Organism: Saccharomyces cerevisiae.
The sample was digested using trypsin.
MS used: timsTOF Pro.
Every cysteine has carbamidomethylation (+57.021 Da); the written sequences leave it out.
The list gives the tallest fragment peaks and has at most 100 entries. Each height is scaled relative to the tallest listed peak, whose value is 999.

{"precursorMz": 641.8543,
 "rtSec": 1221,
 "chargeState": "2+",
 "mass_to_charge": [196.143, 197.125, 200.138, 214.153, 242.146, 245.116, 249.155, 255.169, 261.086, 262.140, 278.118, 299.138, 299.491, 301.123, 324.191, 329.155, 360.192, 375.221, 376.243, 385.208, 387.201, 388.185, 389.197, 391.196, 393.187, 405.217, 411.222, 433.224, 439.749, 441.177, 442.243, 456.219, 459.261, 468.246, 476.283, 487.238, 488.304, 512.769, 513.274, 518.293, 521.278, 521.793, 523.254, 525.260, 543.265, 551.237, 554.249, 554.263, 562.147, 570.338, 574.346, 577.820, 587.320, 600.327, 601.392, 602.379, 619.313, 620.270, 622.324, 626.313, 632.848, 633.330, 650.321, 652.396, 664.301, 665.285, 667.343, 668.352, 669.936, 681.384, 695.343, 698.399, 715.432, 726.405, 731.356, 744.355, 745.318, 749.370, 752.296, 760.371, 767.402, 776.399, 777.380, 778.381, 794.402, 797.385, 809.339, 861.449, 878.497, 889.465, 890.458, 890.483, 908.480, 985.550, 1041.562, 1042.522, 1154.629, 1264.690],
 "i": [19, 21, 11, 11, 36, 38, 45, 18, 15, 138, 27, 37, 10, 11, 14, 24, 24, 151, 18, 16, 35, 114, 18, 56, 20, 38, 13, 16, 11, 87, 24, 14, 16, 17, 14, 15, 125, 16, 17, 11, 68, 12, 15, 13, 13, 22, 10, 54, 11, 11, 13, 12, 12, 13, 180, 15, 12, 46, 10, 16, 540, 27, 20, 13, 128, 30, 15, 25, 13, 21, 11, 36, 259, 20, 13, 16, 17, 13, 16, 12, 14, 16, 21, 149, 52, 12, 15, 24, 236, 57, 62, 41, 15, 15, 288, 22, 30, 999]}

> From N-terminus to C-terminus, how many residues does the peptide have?
Residues: 10.

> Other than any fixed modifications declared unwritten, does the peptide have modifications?
No, none to report.

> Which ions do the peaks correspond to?
ion	m/z
a2	214.15
b2	242.15
y2-17	245.12
y2	262.14
y3	375.22
b3-18	387.20
b3-17	388.19
internal YNL	391.20
b3	405.22
y7^2	439.75
y4	488.30
y8-17^2	512.77
y8-17^2 iso1	513.27
y8^2	521.28
b4-17	551.24
y9^2	577.82
y5	601.39
precursor-18^2	632.85
precursor-17^2	633.33
b5-18	664.30
b5-17	665.29
y6-17	698.40
y6	715.43
b6-18	777.38
b6-17	778.38
y7-17	861.45
y7	878.50
b7-18	890.48
b7	908.48
y8	1041.56
y9	1154.63

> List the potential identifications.
QLYYNLLLDK
P(correct): 0.99

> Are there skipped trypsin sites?
None were missed.

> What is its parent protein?
Protein transport protein DSL1 (DSL1, P53847), residues 341 to 350.

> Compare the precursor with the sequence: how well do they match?
Computed m/z 641.8557, giving -2.2 ppm error.

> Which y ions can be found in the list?
y2, y3, y4, y5, y6, y7, y8 and y9.